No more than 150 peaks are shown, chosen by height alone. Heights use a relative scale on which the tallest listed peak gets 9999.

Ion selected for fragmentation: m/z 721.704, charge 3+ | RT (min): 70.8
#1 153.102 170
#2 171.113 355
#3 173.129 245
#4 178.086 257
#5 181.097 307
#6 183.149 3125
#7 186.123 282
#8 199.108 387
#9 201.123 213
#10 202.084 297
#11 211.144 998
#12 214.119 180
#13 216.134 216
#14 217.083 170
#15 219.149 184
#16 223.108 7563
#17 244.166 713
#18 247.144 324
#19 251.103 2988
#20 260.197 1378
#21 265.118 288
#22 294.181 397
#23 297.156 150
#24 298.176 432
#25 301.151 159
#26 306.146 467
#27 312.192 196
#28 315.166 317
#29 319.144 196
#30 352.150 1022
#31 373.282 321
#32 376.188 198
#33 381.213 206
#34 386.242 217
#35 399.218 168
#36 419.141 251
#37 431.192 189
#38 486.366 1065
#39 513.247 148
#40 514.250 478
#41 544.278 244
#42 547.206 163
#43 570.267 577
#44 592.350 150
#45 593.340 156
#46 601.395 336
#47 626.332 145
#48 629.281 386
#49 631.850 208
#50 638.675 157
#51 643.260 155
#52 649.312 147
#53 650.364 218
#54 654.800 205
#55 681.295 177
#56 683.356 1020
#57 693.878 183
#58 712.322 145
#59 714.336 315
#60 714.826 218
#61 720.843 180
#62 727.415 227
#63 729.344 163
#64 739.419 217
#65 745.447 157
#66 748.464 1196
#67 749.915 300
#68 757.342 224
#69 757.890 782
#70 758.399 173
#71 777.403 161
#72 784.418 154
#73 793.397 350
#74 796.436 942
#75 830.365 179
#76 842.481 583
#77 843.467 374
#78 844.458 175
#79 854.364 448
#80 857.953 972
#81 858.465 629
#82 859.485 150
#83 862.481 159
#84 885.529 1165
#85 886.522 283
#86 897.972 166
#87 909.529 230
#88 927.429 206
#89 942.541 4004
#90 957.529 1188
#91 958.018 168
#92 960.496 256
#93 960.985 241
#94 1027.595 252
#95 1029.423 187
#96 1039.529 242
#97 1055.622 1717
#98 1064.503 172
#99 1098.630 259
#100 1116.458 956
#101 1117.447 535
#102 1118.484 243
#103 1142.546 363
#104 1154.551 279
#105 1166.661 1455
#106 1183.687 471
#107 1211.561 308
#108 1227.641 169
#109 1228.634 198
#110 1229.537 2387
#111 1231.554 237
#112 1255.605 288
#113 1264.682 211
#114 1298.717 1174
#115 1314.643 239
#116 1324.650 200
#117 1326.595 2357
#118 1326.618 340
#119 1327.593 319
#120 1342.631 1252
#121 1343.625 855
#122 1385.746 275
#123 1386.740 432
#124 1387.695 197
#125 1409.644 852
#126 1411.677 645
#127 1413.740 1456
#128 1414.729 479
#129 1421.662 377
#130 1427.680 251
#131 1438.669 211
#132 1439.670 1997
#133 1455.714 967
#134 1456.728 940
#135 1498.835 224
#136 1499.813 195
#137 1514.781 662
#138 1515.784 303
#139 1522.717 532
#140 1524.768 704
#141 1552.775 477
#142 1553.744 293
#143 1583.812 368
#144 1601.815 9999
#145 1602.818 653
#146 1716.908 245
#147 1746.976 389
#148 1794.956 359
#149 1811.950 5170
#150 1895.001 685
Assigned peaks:
m/z 260.197: y2 +IK
m/z 373.282: y3 +L
m/z 486.366: y4 +L
m/z 601.395: y5 +D
m/z 748.464: y6 +F
m/z 885.529: y7 +H
m/z 942.541: y8 +G
m/z 1055.622: y9 +L
m/z 1183.687: y10 +Q
m/z 592.350: y10^2
m/z 1298.717: y11 +D
m/z 1413.740: y12 +D
m/z 1514.781: y13 +T
m/z 757.890: y13^2
m/z 1601.815: y14 +S
m/z 857.953: y15^2 +I
m/z 1811.950: y16 +P
m/z 251.103: b2 +SY
m/z 352.150: b3 +T
m/z 649.312: b6 +PIS
m/z 1166.661: y10-17
m/z 1583.812: y14-18
m/z 1794.956: y16-17
m/z 897.972: y16-17^2
m/z 1895.001: y17-18
m/z 431.192: b4-18
m/z 544.278: b5-18
m/z 830.365: b15-18^2
m/z 223.108: a2
m/z 171.113: int. LG
m/z 173.129: int. IS-28
m/z 181.097: int. TP-18
m/z 183.149: int. PI-28
m/z 199.108: int. TP
m/z 201.123: int. IS
m/z 211.144: int. PI
m/z 217.083: int. TD
m/z 265.118: int. YT
m/z 294.181: int. TPI-18
m/z 298.176: int. PIS
m/z 312.192: int. TPI
m/z 376.188: int. FDL
m/z 419.141: int. STDD
m/z 513.247: int. HFDL
m/z 514.250: int. PISTD
m/z 629.281: int. PISTDD
m/z 1515.784: y13 isotope
m/z 1602.818: y14 isotope
Matches:
* SYTPISTDDQLGHFDLLIK: almost certain
Mods: none
Chemical formula: C98H151N23O32
Calculated monoisotopic mass: 2162.0895 Da
Matched intensity: 58%
Cleavages seen: 16 of 18
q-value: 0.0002
From protein: NADH-cytochrome b5 reductase 1 (CBR1, Q59P03)
Protein positions: 104-122
Measured neutral mass: 2162.090 Da
Order taken from the database: S1-Y2, I18-K19

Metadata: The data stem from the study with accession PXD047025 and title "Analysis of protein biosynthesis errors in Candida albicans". Sample: Candida albicans. The peptides come from proteins digested with trypsin. These spectra were measured on Q Exactive.